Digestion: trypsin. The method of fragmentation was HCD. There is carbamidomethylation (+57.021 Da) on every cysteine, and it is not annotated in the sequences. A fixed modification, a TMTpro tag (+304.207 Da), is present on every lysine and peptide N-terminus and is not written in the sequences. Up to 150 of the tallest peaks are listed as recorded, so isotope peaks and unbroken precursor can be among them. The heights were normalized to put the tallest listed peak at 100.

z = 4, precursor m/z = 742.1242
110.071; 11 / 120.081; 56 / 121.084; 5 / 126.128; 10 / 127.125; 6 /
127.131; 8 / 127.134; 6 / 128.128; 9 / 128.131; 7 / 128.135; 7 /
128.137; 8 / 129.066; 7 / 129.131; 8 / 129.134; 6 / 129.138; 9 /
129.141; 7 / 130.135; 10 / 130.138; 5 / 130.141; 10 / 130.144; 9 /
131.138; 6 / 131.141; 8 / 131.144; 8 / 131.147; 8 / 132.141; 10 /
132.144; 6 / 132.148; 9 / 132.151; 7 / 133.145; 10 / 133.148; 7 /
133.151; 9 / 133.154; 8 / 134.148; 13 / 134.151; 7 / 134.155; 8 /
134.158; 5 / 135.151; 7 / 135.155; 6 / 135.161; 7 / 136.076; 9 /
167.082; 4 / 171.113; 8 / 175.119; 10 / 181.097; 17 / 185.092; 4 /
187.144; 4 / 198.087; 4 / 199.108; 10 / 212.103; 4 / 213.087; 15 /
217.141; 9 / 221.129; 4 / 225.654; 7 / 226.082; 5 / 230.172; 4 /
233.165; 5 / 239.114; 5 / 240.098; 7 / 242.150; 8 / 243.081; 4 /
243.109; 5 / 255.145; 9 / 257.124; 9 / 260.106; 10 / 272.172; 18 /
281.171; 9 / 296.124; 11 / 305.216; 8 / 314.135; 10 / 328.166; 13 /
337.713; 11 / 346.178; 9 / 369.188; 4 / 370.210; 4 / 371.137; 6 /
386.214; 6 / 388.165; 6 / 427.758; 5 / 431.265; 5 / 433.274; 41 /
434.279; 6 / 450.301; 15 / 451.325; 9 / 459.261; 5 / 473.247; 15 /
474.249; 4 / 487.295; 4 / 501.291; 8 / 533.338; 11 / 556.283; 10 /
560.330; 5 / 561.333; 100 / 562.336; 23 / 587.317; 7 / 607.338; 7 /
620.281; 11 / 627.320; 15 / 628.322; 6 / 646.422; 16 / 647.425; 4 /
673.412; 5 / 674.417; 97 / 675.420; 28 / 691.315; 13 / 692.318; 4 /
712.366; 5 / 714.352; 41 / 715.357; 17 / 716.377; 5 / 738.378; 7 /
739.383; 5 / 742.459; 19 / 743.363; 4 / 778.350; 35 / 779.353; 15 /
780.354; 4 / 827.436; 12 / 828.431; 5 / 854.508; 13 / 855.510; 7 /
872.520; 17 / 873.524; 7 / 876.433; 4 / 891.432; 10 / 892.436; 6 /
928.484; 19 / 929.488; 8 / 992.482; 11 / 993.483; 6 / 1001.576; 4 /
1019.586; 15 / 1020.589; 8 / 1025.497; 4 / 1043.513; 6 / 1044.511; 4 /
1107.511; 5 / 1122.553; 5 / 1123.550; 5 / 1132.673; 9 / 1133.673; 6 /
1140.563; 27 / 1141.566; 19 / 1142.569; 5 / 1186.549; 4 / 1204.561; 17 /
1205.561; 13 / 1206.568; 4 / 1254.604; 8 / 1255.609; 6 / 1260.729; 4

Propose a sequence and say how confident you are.
QQLPTFLQQMQNPDTLSAM(+15.99)SNPR
How sure: 99%

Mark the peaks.
y1 +R (175.12) | y2 +P (272.17) | y3 +N (386.21) | y4 +S (473.25) | y5 +M(+15.99) (620.28) | y6 +A (691.32) | y7 +S (778.35) | y8 +L (891.43) | y9 +T (992.48) | y10 +D (1107.51) | y11 +P (1204.56) | b1 +Q (433.27) | b2 +Q (561.33) | b3 +L (674.42) | b5 +PT (872.52) | b6 +F (1019.59) | b7 +L (1132.67) | b8 +Q (1260.73) | y2-NH3 (255.15) | y3-NH3 (369.19) | y5-CH4SO (556.28) | y6-CH4SO (627.32) | y7-CH4SO (714.35) | y8-CH4SO (827.44) | y9-CH4SO (928.48) | y10-CH4SO (1043.51) | y11-CH4SO (1140.56) | y11-H2O (1186.55) | y12-CH4SO (1254.60) | b5-H2O (854.51) | b6-H2O (1001.58) | a2 (533.34) | a3 (646.42) | int(PT-CO) (171.11) | int(PT-H2O) (181.10) | int(PD-CO) (185.09) | int(PT) (199.11) | int(NP) (212.10) | int(PD) (213.09) | int(QL) (242.15) | int(QN) (243.11) | int(QQ) (257.12) | int(QM) (260.11) | int(PDT-H2O) (296.12) | int(PDT) (314.14) | int(PTF-H2O) (328.17) | int(PTF) (346.18) | int(LQQ) (370.21) | int(QQM) (388.17) | int(LPTF) (459.26) | int(PTFLQ) (587.32) | immonium F (120.08) | intact tag (305.22) | tag reporter (126.13) | tag reporter (127.13) | tag reporter (127.13) | tag reporter (127.13) | tag reporter (128.13) | tag reporter (128.13) | tag reporter (128.14) | tag reporter (128.14) | tag reporter (129.13) | tag reporter (129.13) | tag reporter (129.14) | tag reporter (129.14) | tag reporter (130.14) | tag reporter (130.14) | tag reporter (130.14) | tag reporter (130.14) | tag reporter (131.14) | tag reporter (131.14) | tag reporter (131.14) | tag reporter (131.15) | tag reporter (132.14) | tag reporter (132.14) | tag reporter (132.15) | tag reporter (132.15) | tag reporter (133.15) | tag reporter (133.15) | tag reporter (133.15) | tag reporter (133.15) | tag reporter (134.15) | tag reporter (134.15) | tag reporter (134.16) | tag reporter (134.16) | tag reporter (135.15) | tag reporter (135.16) | tag reporter (135.16) | immonium F isotope (121.08) | b1 isotope (434.28) | y4 isotope (474.25) | b2 isotope (562.34) | y6-CH4SO isotope (628.32) | a3 isotope (647.43) | b3 isotope (675.42) | y6 isotope (692.32) | y7-CH4SO isotope (715.36) | y7 isotope (779.35) | y7 2nd isotope (780.35) | b5-H2O isotope (855.51) | b5 isotope (873.52) | y8 isotope (892.44) | y9-CH4SO isotope (929.49) | y9 isotope (993.48) | b6 isotope (1020.59) | y10-CH4SO isotope (1044.51) | b7 isotope (1133.67) | y11-CH4SO isotope (1141.57) | y11-CH4SO 2nd isotope (1142.57) | y11 isotope (1205.56) | y11 2nd isotope (1206.57) | y12-CH4SO isotope (1255.61)

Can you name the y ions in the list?
y1, y2, y3, y4, y5, y6, y7, y8, y9, y10 and y11.

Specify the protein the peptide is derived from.
Ubiquilin-1 (UBQLN1, Q9UMX0), residues 436 to 458.